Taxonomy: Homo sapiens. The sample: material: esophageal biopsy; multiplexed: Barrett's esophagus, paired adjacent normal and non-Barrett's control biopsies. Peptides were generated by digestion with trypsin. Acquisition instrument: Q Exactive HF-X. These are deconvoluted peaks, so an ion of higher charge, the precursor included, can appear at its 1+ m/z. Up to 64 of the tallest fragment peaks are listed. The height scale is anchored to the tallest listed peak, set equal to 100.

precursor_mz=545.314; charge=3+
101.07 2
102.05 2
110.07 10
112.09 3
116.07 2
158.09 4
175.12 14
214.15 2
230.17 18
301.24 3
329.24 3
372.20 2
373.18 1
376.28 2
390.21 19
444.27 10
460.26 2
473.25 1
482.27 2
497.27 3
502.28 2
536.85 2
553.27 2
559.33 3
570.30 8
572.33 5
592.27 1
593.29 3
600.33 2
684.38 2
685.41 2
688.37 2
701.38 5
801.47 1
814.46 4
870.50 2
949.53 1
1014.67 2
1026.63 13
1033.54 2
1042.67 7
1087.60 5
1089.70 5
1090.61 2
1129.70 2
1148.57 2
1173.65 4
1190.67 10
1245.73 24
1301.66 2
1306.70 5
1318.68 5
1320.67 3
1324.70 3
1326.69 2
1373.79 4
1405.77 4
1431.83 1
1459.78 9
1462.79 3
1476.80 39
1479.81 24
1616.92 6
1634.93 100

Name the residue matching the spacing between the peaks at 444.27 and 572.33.
Delta = 128.06; match: glutamine (Q) (residue mass 128.06).

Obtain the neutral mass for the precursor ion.
1632.920 Da, the result of (m/z minus 1.00728) times 3.

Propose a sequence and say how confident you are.
[+229.1629]-VDQLK[+229.1629]SDQSR
Posterior probability: 99%

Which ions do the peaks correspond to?
y3 390.21, whole tag 230.17, y1 175.12, b2 444.27, y8 1190.67, b5 1042.67, b3 572.33, y1-17 158.09, y8-17 1173.65, b1 329.24, immonium R-17 112.09, a1 301.24, b6 1129.70, y3-18 372.20, immonium Q 101.07, b4 685.41, a5 1014.67, y3-17 373.18, y6 949.53, y5 592.27